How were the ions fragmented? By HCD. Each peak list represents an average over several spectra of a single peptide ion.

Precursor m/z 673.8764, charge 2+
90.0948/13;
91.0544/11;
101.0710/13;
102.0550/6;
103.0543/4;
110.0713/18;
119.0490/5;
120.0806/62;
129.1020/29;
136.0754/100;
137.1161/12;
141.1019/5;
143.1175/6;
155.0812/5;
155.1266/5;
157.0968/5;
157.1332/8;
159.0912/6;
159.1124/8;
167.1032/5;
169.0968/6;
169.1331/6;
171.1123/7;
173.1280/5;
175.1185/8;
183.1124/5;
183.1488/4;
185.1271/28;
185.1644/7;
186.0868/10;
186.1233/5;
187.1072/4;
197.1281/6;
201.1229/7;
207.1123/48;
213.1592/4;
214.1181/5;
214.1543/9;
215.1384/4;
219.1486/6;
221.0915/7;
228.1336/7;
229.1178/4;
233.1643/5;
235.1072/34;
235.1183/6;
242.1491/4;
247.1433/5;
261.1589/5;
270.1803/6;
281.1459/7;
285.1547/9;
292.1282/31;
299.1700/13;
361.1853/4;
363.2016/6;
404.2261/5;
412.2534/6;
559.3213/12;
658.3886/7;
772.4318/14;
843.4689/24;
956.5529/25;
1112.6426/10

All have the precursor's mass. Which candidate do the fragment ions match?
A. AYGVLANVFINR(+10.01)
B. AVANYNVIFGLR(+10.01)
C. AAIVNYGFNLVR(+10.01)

Candidate A.

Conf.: 99%
Peak labels: 120.0806: imm F | 129.1020: GV-28 internal | 136.0754: imm Y | 157.0968: GV internal | 185.1271: y1 | 185.1644: VL-28 internal | 186.0868: AN internal | 186.1233: NV-28 internal | 207.1123: a2 | 213.1592: VL internal | 214.1181: NV internal | 219.1486: VF-28 internal | 221.0915: YG internal | 228.1336: IN internal | 233.1643: FI-28 internal | 235.1072: b2 | 247.1433: VF internal | 261.1589: FI internal | 270.1803: GVL internal | 285.1547: ANV internal | 292.1282: b3 | 299.1700: y2 | 361.1853: NVF internal | 412.2534: y3 | 559.3213: y4 | 658.3886: y5 | 772.4318: y6 | 843.4689: y7 | 956.5529: y8 | 1112.6426: y10